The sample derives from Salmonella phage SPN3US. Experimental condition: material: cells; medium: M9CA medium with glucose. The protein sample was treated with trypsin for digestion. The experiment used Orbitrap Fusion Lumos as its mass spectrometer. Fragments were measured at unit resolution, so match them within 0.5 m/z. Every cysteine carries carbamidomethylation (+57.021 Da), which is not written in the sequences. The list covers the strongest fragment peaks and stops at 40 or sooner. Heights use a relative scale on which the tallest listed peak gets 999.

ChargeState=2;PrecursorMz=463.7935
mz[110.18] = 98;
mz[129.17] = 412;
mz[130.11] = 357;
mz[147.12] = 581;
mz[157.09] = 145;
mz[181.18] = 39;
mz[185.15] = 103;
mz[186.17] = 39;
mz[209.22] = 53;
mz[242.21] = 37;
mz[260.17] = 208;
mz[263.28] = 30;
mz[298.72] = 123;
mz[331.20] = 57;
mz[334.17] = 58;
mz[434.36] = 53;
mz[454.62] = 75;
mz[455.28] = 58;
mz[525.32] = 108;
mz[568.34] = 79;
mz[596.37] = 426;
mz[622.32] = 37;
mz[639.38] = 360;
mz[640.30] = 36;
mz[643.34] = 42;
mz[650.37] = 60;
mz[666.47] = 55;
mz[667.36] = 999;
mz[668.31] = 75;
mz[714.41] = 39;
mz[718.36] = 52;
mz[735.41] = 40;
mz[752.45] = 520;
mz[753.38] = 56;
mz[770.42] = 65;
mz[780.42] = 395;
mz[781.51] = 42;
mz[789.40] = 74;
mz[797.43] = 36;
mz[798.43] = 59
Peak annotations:
* 147.12 = y(1)
* 260.17 = y(2)
* 331.20 = y(3)
* 770.42 = y(8)
* 525.32 = b(5)
* 596.37 = b(6)
* 298.72 = b(6)²⁺
* 667.36 = b(7)
* 780.42 = b(8)
* 242.21 = y(2)-H2O
* 650.37 = b(7)-NH3
* 129.17 = a(1)
* 568.34 = a(6)
* 668.31 = b(7) 13C
* 781.51 = b(8) 13C
Assignment: RPTVAAALK, 0.99
Mods: none
Error: +1.7 ppm
Share of listed intensity explained: 59%
Backbone bonds with an ion: 5 of 8